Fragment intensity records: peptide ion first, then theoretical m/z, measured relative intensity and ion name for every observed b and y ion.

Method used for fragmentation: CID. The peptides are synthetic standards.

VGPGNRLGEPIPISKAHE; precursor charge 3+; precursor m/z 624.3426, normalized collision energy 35
mz 242.629 abund 1 <y4^2>
mz 254.150 abund 1 <b3>
mz 285.119 abund 2 <y2>
mz 286.145 abund 1 <y5^2>
mz 291.161 abund 1 <b6^2>
mz 311.171 abund 1 <b4>
mz 342.687 abund 1 <y6^2>
mz 347.703 abund 1 <b7^2>
mz 356.156 abund 1 <y3>
mz 376.214 abund 1 <b8^2>
mz 391.214 abund 58 <y7^2>
mz 425.214 abund 1 <b5>
mz 440.735 abund 8 <b9^2>
mz 447.756 abund 1 <y8^2>
mz 484.251 abund 2 <y4>
mz 489.262 abund 19 <b10^2>
mz 545.804 abund 48 <b11^2>
mz 560.803 abund 1 <y10^2>
mz 571.283 abund 14 <y5>
mz 581.315 abund 5 <b6>
mz 589.314 abund 2 <y11^2>
mz 594.330 abund 3 <b12^2>
mz 645.856 abund 1 <y12^2>
mz 650.872 abund 1 <b13^2>
mz 684.367 abund 5 <y6>
mz 694.388 abund 3 <b14^2>
mz 694.399 abund 3 <b7>
mz 723.907 abund 1 <y13^2>
mz 751.421 abund 2 <b8>
mz 758.436 abund 1 <b15^2>
mz 780.928 abund 1 <y14^2>
mz 781.420 abund 100 <y7>
mz 793.954 abund 1 <b16^2>
mz 809.439 abund 1 <y15^2>
mz 857.965 abund 9 <y16^2>
mz 862.484 abund 7 <b17^2>
mz 880.464 abund 19 <b9>
mz 886.476 abund 7 <y17^2>
mz 894.504 abund 1 <y8>
mz 977.516 abund 1 <b10>
mz 991.557 abund 5 <y9>
mz 1090.600 abund 28 <b11>
mz 1120.600 abund 1 <y10>
mz 1177.621 abund 1 <y11>
mz 1300.737 abund 1 <b13>

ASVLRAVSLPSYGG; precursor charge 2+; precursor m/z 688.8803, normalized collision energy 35
mz 258.145 abund 1 <b3>
mz 296.124 abund 3 <y3>
mz 349.221 abund 1 <b7^2>
mz 371.229 abund 1 <b4>
mz 383.156 abund 1 <y4>
mz 392.737 abund 1 <b8^2>
mz 449.279 abund 1 <b9^2>
mz 480.209 abund 86 <y5>
mz 497.806 abund 1 <b10^2>
mz 503.769 abund 1 <y10^2>
mz 527.330 abund 2 <b5>
mz 541.322 abund 1 <b11^2>
mz 560.311 abund 1 <y11^2>
mz 593.293 abund 9 <y6>
mz 598.367 abund 1 <b6>
mz 609.846 abund 1 <y12^2>
mz 622.854 abund 5 <b12^2>
mz 651.364 abund 5 <b13^2>
mz 653.362 abund 1 <y13^2>
mz 680.325 abund 9 <y7>
mz 697.436 abund 16 <b7>
mz 779.393 abund 1 <y8>
mz 784.468 abund 9 <b8>
mz 850.430 abund 1 <y9>
mz 897.552 abund 100 <b9>
mz 994.604 abund 1 <b10>
mz 1006.532 abund 1 <y10>
mz 1081.636 abund 2 <b11>
mz 1119.616 abund 1 <y11>
mz 1218.684 abund 1 <y12>
mz 1244.700 abund 1 <b12>

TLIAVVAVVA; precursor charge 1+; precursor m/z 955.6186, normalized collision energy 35
mz 359.229 abund 1 <y4>
mz 399.260 abund 1 <b4>
mz 458.297 abund 1 <y5>
mz 498.329 abund 1 <b5>
mz 557.366 abund 1 <y6>
mz 597.397 abund 3 <b6>
mz 628.403 abund 1 <y7>
mz 668.434 abund 12 <b7>
mz 741.487 abund 1 <y8>
mz 767.503 abund 57 <b8>
mz 866.571 abund 100 <b9>

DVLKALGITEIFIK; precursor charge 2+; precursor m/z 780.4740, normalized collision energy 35
mz 215.103 abund 1 <b2>
mz 260.197 abund 3 <y2>
mz 328.187 abund 7 <b3>
mz 405.758 abund 1 <b8^2>
mz 407.265 abund 11 <y3>
mz 456.282 abund 7 <b4>
mz 517.318 abund 1 <y9^2>
mz 520.349 abund 13 <y4>
mz 520.803 abund 13 <b10^2>
mz 527.319 abund 24 <b5>
mz 577.345 abund 3 <b11^2>
mz 616.884 abund 28 <y11^2>
mz 640.403 abund 27 <b6>
mz 649.392 abund 7 <y5>
mz 673.426 abund 33 <y12^2>
mz 697.424 abund 6 <b7>
mz 707.421 abund 1 <b13^2>
mz 722.961 abund 16 <y13^2>
mz 750.440 abund 28 <y6>
mz 810.508 abund 10 <b8>
mz 863.524 abund 17 <y7>
mz 911.556 abund 3 <b9>
mz 920.545 abund 100 <y8>
mz 1033.629 abund 71 <y9>
mz 1040.599 abund 14 <b10>
mz 1104.666 abund 94 <y10>
mz 1153.683 abund 13 <b11>
mz 1232.761 abund 14 <y11>
mz 1300.751 abund 9 <b12>
mz 1345.845 abund 2 <y12>
mz 1413.835 abund 6 <b13>

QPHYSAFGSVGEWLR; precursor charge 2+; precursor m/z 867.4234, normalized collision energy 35
mz 288.203 abund 1 <y2>
mz 363.178 abund 1 <b3>
mz 444.704 abund 1 <b8^2>
mz 452.238 abund 1 <y8^2>
mz 474.282 abund 2 <y3>
mz 488.220 abund 1 <b9^2>
mz 526.241 abund 1 <b4>
mz 537.754 abund 1 <b10^2>
mz 561.291 abund 1 <y10^2>
mz 603.325 abund 1 <y4>
mz 613.273 abund 1 <b5>
mz 660.346 abund 2 <y5>
mz 684.310 abund 1 <b6>
mz 686.338 abund 1 <y12^2>
mz 723.826 abund 1 <b13^2>
mz 754.868 abund 100 <y13^2>
mz 759.415 abund 3 <y6>
mz 780.367 abund 1 <b14^2>
mz 803.394 abund 2 <y14^2>
mz 831.378 abund 2 <b7>
mz 846.447 abund 3 <y7>
mz 888.400 abund 1 <b8>
mz 903.468 abund 4 <y8>
mz 975.432 abund 1 <b9>
mz 1050.537 abund 3 <y9>
mz 1074.500 abund 1 <b10>
mz 1121.574 abund 2 <y10>
mz 1131.522 abund 1 <b11>
mz 1208.606 abund 4 <y11>
mz 1260.564 abund 1 <b12>
mz 1371.669 abund 2 <y12>
mz 1446.644 abund 1 <b13>
mz 1508.728 abund 2 <y13>
mz 1559.728 abund 1 <b14>
mz 1605.781 abund 1 <y14>